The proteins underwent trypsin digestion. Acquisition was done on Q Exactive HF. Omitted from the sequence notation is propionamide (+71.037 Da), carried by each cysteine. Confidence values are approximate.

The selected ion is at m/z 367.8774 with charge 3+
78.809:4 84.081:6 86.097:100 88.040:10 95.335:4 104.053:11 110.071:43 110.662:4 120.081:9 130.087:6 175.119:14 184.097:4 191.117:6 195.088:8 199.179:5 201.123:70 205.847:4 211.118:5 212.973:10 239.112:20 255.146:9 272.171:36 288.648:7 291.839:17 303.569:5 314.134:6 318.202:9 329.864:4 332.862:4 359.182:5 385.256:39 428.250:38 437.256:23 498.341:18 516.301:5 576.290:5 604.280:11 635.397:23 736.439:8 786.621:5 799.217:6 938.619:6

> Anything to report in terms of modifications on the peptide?
No, none.

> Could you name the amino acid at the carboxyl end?
Residue: arginine (R).

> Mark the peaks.
imm L/I 86.097, a1 88.040, imm H 110.071, y1 175.119, a2 201.123, int HT-28 211.118, int HT 239.112, y2-17 255.146, y2 272.171, y7(3+) 291.839, y5(2+) 318.202, b6(2+) 359.182, y3 385.256, y7-18(2+) 428.250, y7(2+) 437.256, y4 498.341, a5 576.290, b5 604.280, y5 635.397, y6 736.439

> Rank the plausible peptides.
DIHTHILPR
Confidence: 0.99